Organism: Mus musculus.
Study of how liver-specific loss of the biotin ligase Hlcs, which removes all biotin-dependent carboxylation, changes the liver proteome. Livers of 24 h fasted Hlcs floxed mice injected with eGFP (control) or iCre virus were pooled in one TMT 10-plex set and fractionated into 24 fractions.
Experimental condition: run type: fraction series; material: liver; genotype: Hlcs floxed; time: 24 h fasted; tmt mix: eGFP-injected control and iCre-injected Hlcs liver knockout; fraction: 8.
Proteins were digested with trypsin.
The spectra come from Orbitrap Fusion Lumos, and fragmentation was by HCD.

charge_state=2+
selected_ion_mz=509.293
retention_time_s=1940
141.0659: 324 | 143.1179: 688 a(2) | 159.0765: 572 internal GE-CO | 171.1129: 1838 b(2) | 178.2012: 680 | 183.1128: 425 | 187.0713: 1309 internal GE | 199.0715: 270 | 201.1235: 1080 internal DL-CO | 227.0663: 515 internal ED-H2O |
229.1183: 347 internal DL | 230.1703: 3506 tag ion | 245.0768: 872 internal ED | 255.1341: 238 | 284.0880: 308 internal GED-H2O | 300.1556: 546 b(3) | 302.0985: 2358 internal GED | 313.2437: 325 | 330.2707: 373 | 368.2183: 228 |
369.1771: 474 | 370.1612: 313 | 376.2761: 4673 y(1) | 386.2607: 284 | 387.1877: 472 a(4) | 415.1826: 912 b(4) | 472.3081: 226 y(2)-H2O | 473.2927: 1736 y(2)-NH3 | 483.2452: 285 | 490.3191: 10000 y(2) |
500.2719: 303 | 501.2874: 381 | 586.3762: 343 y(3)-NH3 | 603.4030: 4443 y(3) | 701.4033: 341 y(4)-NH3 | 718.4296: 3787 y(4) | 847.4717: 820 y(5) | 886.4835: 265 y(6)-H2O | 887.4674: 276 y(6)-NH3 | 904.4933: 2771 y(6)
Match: LGEDLNK(+229.16)
Estimated confidence: 0.99
Formula: C41[13C]4H77N10[15N]O15 | Calculated monoisotopic mass: 1016.5705 Da | Explained intensity: 90% | Measured neutral mass: 1016.571 Da | Order not shown by the fragments: none